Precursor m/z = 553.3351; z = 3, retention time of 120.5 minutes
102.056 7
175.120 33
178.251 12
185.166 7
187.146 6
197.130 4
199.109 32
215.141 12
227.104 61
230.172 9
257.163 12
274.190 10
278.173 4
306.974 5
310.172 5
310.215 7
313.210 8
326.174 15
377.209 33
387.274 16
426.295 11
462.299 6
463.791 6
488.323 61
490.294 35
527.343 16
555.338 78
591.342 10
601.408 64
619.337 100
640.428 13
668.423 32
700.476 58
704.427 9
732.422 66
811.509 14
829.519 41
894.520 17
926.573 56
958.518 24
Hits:
  (tmt)-M(ox)LELPEVLTLVR | 99%
Molecular formula: C72[13C]4H133N16[15N]O21S
Theoretical neutral mass: 1656.9687 Da
Mass error: +8.9 ppm
Cleavages seen: 11 of 11
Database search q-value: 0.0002
Protein: Formamidopyrimidine-DNA glycosylase (Dhaf_0761, B8FW39)
Location: 1-12
Species: Desulfitobacterium hafniense
Measured neutral mass: 1656.983 Da
Order not shown by the fragments: none
Peak labels:
  619.337 b3
  555.338 b3-CH4SO
  732.422 b4
  601.408 y5
  488.323 y4
  227.104 int. PE
  700.476 y6
  926.573 y8
  829.519 y7
  490.294 b2
  377.209 b1
  175.120 y1
  199.109 int. PE-CO
  668.423 b4-CH4SO
  958.518 b6
  894.520 b6-CH4SO
  387.274 y3
  326.174 int. PEV
  811.509 y7-H2O
  257.163 y2-NH3
  215.141 int. LT
  426.295 b2-CH4SO
  591.342 a3
  274.190 y2
  704.427 a4
  230.172 tag ion
  102.056 E immonium
  463.791 y8²⁺
  187.146 int. LT-CO
  462.299 a2
  197.130 int. LT-H2O

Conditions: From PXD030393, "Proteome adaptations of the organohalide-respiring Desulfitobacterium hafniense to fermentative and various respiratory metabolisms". The sample derives from Desulfitobacterium hafniense DCB-2. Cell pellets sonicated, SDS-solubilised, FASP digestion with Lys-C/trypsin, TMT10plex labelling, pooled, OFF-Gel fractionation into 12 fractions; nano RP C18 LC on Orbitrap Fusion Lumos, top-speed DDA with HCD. enzyme=trypsin. Instrument: Orbitrap Fusion Lumos (fragmentation by HCD).